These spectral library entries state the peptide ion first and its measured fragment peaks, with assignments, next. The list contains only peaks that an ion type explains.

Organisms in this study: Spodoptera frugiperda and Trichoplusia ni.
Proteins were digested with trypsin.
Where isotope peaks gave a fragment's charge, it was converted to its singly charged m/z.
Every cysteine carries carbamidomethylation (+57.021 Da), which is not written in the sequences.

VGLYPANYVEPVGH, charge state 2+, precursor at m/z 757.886
136.076	18	immonium Y
141.102	3	internal PA-CO
156.077	11	y1+
157.097	4	b2+
169.097	5	internal PA
195.088	1	y2-H2O+
213.098	17	y2+
233.128	1	internal YP-CO
254.149	2	internal PVG
261.125	1	internal YP
263.139	1	internal YV
270.181	38	b3+
278.114	1	internal NY
283.141	9	internal PAN
312.168	2	y3+
334.177	3	internal GLY
377.183	1	internal NYV
391.210	2	y4-H2O+
405.250	13	a4+
409.220	50	y4+
433.247	3	b4+
446.204	11	internal YPAN
506.224	2	internal NYVE
520.252	15	y5-H2O+
538.262	11	y5+
545.272	7	internal PANYV
637.331	11	y6+
674.316	14	internal PANYVE
698.353	2	b7-NH3+
800.394	8	y7+
897.416	1	y8-NH3+
914.436	14	y8+
985.477	12	y9+
1064.510	7	y10-H2O+
1082.527	100	y10+
1245.593	12	y11+
Estimated confidence: confident, 99%

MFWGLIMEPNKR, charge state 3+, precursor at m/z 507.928
120.081	24	immonium F
159.092	32	immonium W
171.114	2	internal GL
175.119	11	y1+
199.181	12	internal LI-CO
227.175	8	internal LI
244.109	21	internal WG
251.121	74	a2+
257.660	3	y4++
261.088	2	internal ME
279.118	7	b2+
306.160	9	internal FW-CO
334.156	9	internal FW
357.191	17	internal WGL
391.177	8	internal FWG
497.284	3	y4-NH3+
500.786	3	y8++
514.310	58	y4+
643.354	25	y5+
757.363	3	y6-NH3+
774.393	100	y6+
887.474	54	y7+
1000.556	9	y8+
1057.584	90	y9+
1226.640	31	y10-NH3+
1243.665	40	y10+
Estimated confidence: confident, 99%